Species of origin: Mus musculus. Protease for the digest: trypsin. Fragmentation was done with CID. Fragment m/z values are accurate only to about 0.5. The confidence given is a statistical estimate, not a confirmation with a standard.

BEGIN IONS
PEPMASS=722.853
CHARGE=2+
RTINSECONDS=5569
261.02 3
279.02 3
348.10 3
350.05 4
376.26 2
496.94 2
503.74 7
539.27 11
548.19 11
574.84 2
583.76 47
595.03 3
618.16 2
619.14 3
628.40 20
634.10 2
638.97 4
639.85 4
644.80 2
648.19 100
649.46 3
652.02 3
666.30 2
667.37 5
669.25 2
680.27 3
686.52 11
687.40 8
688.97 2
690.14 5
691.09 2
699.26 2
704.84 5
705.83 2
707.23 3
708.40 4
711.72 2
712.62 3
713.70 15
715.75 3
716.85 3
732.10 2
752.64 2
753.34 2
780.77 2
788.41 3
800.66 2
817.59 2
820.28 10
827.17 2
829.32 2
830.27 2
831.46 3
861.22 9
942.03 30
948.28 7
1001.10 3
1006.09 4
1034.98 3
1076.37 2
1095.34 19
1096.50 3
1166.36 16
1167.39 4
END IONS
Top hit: [TMT6plex]-IQFNESFAEM (prob. 98%)
Molecular formula: C62[13C]4H98N13[15N]O20S
Calculated mass: 1443.6907 Da
Matched intensity: 19%
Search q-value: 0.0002
Protein match: Cytochrome c oxidase subunit 4 isoform 1, mitochondrial (Cox4i1, P19783)
Species: Mus musculus
Neutral mass: 1443.691 Da
Cleavage: one end was not made by the enzyme
Marked peaks: 279.02 y(2); 350.05 y(3); 496.94 y(4); 618.16 b(3); 713.70 parent-18^2; 732.10 b(4); 861.22 b(5); 948.28 b(6); 1095.34 b(7); 1096.50 b(7) isotope; 1166.36 b(8); 1167.39 b(8) isotope